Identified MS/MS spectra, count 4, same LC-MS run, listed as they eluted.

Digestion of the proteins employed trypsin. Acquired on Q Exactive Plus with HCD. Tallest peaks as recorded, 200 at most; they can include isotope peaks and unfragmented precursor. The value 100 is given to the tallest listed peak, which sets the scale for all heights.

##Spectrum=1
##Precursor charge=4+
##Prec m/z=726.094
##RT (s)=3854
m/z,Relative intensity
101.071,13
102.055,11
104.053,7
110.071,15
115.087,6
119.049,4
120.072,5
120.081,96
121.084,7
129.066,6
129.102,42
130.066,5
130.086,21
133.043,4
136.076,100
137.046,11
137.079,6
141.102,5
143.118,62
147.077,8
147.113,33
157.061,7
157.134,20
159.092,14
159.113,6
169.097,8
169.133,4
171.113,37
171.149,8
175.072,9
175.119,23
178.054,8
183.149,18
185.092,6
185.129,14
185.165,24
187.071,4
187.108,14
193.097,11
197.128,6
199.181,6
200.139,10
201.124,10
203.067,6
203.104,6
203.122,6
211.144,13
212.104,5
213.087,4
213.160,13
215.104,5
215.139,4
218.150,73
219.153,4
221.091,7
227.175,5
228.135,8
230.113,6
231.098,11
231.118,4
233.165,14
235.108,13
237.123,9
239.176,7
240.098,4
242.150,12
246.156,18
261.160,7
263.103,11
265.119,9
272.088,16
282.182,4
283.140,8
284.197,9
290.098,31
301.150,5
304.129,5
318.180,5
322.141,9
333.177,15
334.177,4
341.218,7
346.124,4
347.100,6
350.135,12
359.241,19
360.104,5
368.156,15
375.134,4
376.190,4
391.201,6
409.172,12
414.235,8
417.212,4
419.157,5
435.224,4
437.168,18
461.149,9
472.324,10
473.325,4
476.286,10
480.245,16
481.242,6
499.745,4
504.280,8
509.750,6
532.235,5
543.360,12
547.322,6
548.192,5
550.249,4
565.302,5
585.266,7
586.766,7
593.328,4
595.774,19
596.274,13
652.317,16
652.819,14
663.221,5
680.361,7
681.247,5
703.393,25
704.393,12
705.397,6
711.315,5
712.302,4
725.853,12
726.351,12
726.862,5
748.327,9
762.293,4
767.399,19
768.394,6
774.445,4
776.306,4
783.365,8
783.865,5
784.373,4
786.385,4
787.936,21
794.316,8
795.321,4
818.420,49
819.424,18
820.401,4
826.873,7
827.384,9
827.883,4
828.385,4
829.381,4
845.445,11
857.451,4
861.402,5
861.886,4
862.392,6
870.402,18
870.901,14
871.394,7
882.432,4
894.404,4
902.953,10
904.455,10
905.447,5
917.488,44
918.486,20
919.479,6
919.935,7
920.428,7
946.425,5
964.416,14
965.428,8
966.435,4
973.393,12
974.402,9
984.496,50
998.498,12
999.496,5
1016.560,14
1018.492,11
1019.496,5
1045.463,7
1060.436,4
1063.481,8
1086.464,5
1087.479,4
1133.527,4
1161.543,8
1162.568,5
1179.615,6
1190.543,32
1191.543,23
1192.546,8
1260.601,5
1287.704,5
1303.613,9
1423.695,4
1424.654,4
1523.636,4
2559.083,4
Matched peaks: 147.113 -> y1, 218.150 -> y2, 333.177 -> y3, 480.245 -> y4, 593.328 -> y5, 680.361 -> y6, 767.399 -> y7, 904.455 -> y8, 1018.492 -> y9, 509.750 -> y9^2, 1133.527 -> y10, 1190.543 -> y11, 595.774 -> y11^2, 1303.613 -> y12, 652.317 -> y12^2, 783.365 -> y14^2, 826.873 -> y15^2, 870.402 -> y16^2, 919.935 -> y17^2, 171.113 -> b2, 284.197 -> b3, 341.218 -> b4, 504.280 -> b5, 964.416 -> b9, 1063.481 -> b10, 1162.568 -> b11, 129.102 -> y1-H2O, 130.086 -> y1-NH3, 200.139 -> y2-H2O, 201.124 -> y2-NH3, 586.766 -> y11-H2O^2, 861.402 -> y16-H2O^2, 861.886 -> y16-NH3^2, 946.425 -> b9-H2O, 143.118 -> a2, 476.286 -> a5, 147.077 -> internal-SS-CO, 157.061 -> internal-SS-H2O, 159.113 -> internal-VS-CO, 169.097 -> internal-VS-H2O, 175.072 -> internal-SS, 187.071 -> internal-DA, 187.108 -> internal-VS, 193.097 -> internal-GY-CO, 199.181 -> internal-IL-CO, 203.067 -> internal-SD, 203.104 -> internal-TE-CO, 213.087 -> internal-TE-H2O, 215.104 -> internal-DV, 221.091 -> internal-GY, 227.175 -> internal-IL, 231.098 -> internal-TE, 233.165 -> internal-FI-CO, 235.108 -> internal-DF-CO, 237.123 -> internal-YT-CO, 261.160 -> internal-FI, 263.103 -> internal-DF, 265.119 -> internal-YT, 272.088 -> internal-SSD-H2O, 290.098 -> internal-SSD, 304.129 -> internal-GYT-H2O, 318.180 -> internal-FIG, 322.141 -> internal-GYT, 334.177 -> internal-LGY, 346.124 -> internal-TED, 350.135 -> internal-SDF, 360.104 -> internal-EDD, 376.190 -> internal-DFI, 435.224 -> internal-LGYT, 437.168 -> internal-SSDF, 461.149 -> internal-TEDD, 102.055 -> imm E, 110.071 -> imm H, 120.081 -> imm F, 136.076 -> imm Y, 121.084 -> imm F isotope, 137.079 -> imm Y isotope, 219.153 -> y2 isotope, 596.274 -> y11^2 isotope, 652.819 -> y12^2 isotope, 783.865 -> y14^2 isotope, 784.373 -> y14^2 2nd isotope, 862.392 -> y16-NH3^2 isotope, 870.901 -> y16^2 isotope, 1019.496 -> y9 isotope, 1191.543 -> y11 isotope, 1192.546 -> y11 2nd isotope
Best match: GILGYTEDDVVSSDFIGDNHSSIFDAK (near certain, 99%)
Modified residues: none; Residues the ladder does not order: G1-I2, T6-D9, D14-F15

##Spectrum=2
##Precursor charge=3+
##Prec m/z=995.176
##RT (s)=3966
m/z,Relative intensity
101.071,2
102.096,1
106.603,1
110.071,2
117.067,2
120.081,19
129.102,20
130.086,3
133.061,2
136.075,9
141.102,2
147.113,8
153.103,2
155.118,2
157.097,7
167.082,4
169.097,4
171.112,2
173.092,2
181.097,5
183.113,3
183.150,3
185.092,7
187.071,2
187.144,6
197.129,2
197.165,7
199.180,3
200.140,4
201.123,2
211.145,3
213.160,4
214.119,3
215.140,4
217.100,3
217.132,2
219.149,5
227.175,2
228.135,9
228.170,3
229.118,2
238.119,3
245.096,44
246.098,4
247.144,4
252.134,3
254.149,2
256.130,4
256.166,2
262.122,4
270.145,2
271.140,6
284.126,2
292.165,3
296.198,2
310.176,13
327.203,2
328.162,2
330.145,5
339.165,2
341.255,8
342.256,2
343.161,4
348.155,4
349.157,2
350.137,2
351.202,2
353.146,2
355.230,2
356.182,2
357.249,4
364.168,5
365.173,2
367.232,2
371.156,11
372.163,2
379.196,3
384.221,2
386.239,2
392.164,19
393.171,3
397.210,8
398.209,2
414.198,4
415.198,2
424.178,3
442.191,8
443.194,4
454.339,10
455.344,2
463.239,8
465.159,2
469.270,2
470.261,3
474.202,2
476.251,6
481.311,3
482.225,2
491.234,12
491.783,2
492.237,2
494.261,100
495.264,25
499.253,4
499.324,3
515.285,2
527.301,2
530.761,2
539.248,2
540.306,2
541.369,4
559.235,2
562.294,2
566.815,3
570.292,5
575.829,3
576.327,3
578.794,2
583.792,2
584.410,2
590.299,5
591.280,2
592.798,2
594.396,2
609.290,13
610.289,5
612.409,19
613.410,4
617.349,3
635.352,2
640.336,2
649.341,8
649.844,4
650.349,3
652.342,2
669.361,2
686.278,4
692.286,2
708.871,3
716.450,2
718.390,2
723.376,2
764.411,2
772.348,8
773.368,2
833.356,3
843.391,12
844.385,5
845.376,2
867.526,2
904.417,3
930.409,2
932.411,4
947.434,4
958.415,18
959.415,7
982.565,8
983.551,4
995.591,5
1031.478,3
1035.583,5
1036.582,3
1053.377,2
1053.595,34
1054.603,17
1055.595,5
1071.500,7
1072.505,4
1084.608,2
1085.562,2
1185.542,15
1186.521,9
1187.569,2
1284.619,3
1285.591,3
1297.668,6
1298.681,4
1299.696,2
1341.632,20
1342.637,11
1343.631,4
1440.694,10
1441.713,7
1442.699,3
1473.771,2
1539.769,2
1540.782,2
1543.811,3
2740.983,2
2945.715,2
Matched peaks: 147.113 -> y1, 310.176 -> y2, 397.210 -> y3, 494.261 -> y4, 609.290 -> y5, 772.348 -> y6, 843.391 -> y7, 958.415 -> y8, 1071.500 -> y9, 1185.542 -> y10, 1284.619 -> y11, 1341.632 -> y12, 1440.694 -> y13, 1539.769 -> y14, 228.170 -> b2, 341.255 -> b3, 454.339 -> b4, 541.369 -> b5, 612.409 -> b6, 355.230 -> b7^2, 867.526 -> b9, 982.565 -> b10, 491.783 -> b10^2, 1053.595 -> b11, 527.301 -> b11^2, 575.829 -> b12^2, 1297.668 -> b13, 649.341 -> b13^2, 1543.811 -> b15, 129.102 -> y1-H2O, 130.086 -> y1-NH3, 292.165 -> y2-H2O, 379.196 -> y3-H2O, 476.251 -> y4-H2O, 591.280 -> y5-H2O, 211.145 -> b2-NH3, 594.396 -> b6-H2O, 1035.583 -> b11-H2O, 566.815 -> b12-H2O^2, 640.336 -> b13-H2O^2, 584.410 -> a6, 141.102 -> internal-AP-CO, 157.097 -> internal-VG, 167.082 -> internal-PS-H2O, 169.097 -> internal-AP, 183.113 -> internal-IS-H2O, 185.092 -> internal-PS, 187.071 -> internal-AD, 199.180 -> internal-II-CO, 200.140 -> internal-NL-CO, 201.123 -> internal-IS, 213.160 -> internal-VI, 214.119 -> internal-VN, 217.100 -> internal-PM[+15.9949]-CO, 219.149 -> internal-FV-CO, 227.175 -> internal-II, 228.135 -> internal-NL, 229.118 -> internal-LD, 238.119 -> internal-SAP-H2O, 245.096 -> internal-PM[+15.9949], 247.144 -> internal-FV, 256.130 -> internal-SAP, 256.166 -> internal-VVG, 271.140 -> internal-GVN, 284.126 -> internal-DAP, 327.203 -> internal-VNL, 330.145 -> internal-PSY-H2O, 343.161 -> internal-NLD, 348.155 -> internal-PSY, 350.137 -> internal-DAY, 371.156 -> internal-PSAD, 392.164 -> internal-PM[+15.9949]F, 414.198 -> internal-NLDA, 442.191 -> internal-PSADA, 465.159 -> internal-DAYD, 491.234 -> internal-PM[+15.9949]FV, 539.248 -> internal-PSADAP, 590.299 -> internal-PM[+15.9949]FVV, 120.081 -> imm F, 136.075 -> imm Y, 246.098 -> internal-PM[+15.9949] isotope, 342.256 -> b3 isotope, 349.157 -> internal-PSY isotope, 372.163 -> internal-PSAD isotope, 415.198 -> internal-NLDA isotope, 443.194 -> internal-PSADA isotope, 455.344 -> b4 isotope, 492.237 -> internal-PM[+15.9949]FV isotope, 495.264 -> y4 isotope, 576.327 -> b12^2 isotope, 610.289 -> y5 isotope, 613.410 -> b6 isotope, 649.844 -> b13^2 isotope, 650.349 -> b13^2 2nd isotope, 959.415 -> y8 isotope, 1036.582 -> b11-H2O isotope, 1054.603 -> b11 isotope, 1072.505 -> y9 isotope, 1298.681 -> b13 isotope, 1342.637 -> y12 isotope, 1343.631 -> y12 2nd isotope, 1540.782 -> y14 isotope
Best match: KVIISAPSADAPM[+15.9949]FVVGVNLDAYDPSYK (near certain, 99%)
Modified residues: oxidation on M13; Residues the ladder does not order: K1-V2, S8-A9

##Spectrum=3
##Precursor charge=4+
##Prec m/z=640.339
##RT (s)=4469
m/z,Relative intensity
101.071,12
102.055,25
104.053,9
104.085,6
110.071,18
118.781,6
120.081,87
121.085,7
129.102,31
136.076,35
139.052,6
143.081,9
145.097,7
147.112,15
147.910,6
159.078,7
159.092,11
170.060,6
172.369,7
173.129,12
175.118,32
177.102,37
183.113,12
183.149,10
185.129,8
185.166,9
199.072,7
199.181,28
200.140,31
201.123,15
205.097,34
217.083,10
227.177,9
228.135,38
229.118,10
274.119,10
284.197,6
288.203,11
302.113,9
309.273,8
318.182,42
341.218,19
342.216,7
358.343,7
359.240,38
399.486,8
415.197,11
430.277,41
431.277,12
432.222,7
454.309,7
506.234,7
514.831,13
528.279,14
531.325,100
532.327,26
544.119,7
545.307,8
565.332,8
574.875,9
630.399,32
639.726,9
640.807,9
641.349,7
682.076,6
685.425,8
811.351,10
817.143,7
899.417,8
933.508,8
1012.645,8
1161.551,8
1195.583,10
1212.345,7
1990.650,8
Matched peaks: 175.118 -> y1, 288.203 -> y2, 359.240 -> y3, 430.277 -> y4, 531.325 -> y5, 630.399 -> y6, 933.508 -> y9, 205.097 -> b2, 318.182 -> b3, 545.307 -> b5, 342.216 -> y3-NH3, 528.279 -> b5-NH3, 177.102 -> a2, 143.081 -> internal-AA, 173.129 -> internal-VT-CO, 183.113 -> internal-VT-H2O, 185.129 -> internal-AL, 199.072 -> internal-SE-H2O, 199.181 -> internal-LI-CO, 200.140 -> internal-IN-CO, 201.123 -> internal-VT, 217.083 -> internal-SE, 227.177 -> internal-LI, 228.135 -> internal-IN, 229.118 -> internal-ID, 341.218 -> internal-LIN, 506.234 -> internal-PGHVD, 102.055 -> imm E, 110.071 -> imm H, 120.081 -> imm F, 121.085 -> imm F isotope, 431.277 -> y4 isotope, 532.327 -> y5 isotope
Best match: GFLINLIDSPGHVDFSSEVTAALR (very likely, 90%)
Modified residues: none; Residues the ladder does not order: G1-F2, I4-N5, L6-F15, S16-E18

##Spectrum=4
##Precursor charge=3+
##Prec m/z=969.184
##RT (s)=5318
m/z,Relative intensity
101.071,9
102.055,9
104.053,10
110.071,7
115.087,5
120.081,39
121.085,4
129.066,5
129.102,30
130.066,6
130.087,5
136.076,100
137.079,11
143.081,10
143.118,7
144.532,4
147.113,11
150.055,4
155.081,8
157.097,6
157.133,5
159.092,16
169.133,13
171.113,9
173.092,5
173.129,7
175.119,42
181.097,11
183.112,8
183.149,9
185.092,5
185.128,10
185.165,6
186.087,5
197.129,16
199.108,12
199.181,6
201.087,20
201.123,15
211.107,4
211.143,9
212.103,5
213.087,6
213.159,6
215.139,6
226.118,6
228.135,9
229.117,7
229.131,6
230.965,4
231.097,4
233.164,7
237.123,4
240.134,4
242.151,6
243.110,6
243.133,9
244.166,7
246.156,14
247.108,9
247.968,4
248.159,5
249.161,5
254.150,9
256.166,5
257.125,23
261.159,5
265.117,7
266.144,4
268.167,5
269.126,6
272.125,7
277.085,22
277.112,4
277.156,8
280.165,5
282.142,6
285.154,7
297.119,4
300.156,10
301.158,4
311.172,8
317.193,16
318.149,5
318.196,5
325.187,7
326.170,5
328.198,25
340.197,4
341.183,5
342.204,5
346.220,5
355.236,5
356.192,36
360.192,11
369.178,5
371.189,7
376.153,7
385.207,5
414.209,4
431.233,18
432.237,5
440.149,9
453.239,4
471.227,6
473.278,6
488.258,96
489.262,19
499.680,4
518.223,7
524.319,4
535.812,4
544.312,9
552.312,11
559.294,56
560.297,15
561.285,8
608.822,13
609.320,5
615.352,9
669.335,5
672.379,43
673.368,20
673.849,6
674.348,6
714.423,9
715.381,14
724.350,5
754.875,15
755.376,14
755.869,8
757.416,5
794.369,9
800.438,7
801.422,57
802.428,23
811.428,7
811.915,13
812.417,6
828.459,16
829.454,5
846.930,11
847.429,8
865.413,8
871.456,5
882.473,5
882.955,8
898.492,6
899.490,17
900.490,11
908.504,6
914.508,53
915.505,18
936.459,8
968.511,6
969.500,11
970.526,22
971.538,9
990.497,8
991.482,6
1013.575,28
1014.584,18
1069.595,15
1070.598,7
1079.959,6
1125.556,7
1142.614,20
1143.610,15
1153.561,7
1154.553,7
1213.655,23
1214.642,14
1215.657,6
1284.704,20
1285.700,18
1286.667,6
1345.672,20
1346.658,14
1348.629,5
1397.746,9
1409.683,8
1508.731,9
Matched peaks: 175.119 -> y1, 246.156 -> y2, 317.193 -> y3, 431.233 -> y4, 488.258 -> y5, 559.294 -> y6, 672.379 -> y7, 801.422 -> y8, 914.508 -> y9, 1013.575 -> y10, 1142.614 -> y11, 1213.655 -> y12, 1284.704 -> y13, 157.097 -> b2, 228.135 -> b3, 285.154 -> b4, 356.192 -> b5, 453.239 -> b6, 552.312 -> b7, 715.381 -> b8, 828.459 -> b9, 899.490 -> b10, 1069.595 -> b12, 1345.672 -> b14, 1508.731 -> b15, 229.131 -> y2-NH3, 414.209 -> y4-NH3, 471.227 -> y5-NH3, 129.102 -> a2, 328.198 -> a5, 524.319 -> a7, 101.071 -> internal-GA-CO, 115.087 -> internal-AA-CO, 129.066 -> internal-GA, 143.081 -> internal-AA, 143.118 -> internal-AV-CO, 157.133 -> internal-LA-CO, 169.133 -> internal-PV-CO, 171.113 -> internal-AV, 173.092 -> internal-AE-CO, 185.128 -> internal-LA, 185.165 -> internal-VL-CO, 186.087 -> internal-NA, 197.129 -> internal-PV, 201.087 -> internal-AE, 201.123 -> internal-EV-CO, 211.107 -> internal-EV-H2O, 213.159 -> internal-VL, 215.139 -> internal-LE-CO, 226.118 -> internal-GAP, 229.117 -> internal-EV, 242.151 -> internal-AAV, 243.110 -> internal-AGN, 243.133 -> internal-LE, 249.161 -> internal-YL-CO, 256.166 -> internal-LAA, 257.125 -> internal-NAA, 268.167 -> internal-APV, 272.125 -> internal-AAE, 277.085 -> internal-M[+15.9949]E, 277.156 -> internal-YL, 282.142 -> internal-AEV-H2O, 300.156 -> internal-AEV, 318.149 -> internal-AVM[+15.9949], 325.187 -> internal-GAPV, 342.204 -> internal-EVL, 355.236 -> internal-LAAV, 360.192 -> internal-PVY, 376.153 -> internal-VM[+15.9949]E, 385.207 -> internal-LAAE, 440.149 -> internal-M[+15.9949]EY, 473.278 -> internal-PVYL, 544.312 -> internal-PVYLA, 615.352 -> internal-PVYLAA, 102.055 -> imm E, 104.053 -> imm M, 136.076 -> imm Y, 137.079 -> imm Y isotope, 301.158 -> internal-AEV isotope, 318.196 -> y3 isotope, 432.237 -> y4 isotope, 489.262 -> y5 isotope, 560.297 -> y6 isotope, 802.428 -> y8 isotope, 900.490 -> b10 isotope, 915.505 -> y9 isotope, 1014.584 -> y10 isotope, 1070.598 -> b12 isotope, 1143.610 -> y11 isotope, 1285.700 -> y13 isotope
Best match: VGAGAPVYLAAVM[+15.9949]EYLAAEVLELAGNAAR (very likely, 90%)
Modified residues: oxidation on M13; Residues the ladder does not order: V1-G2, A11-V12, M13-E14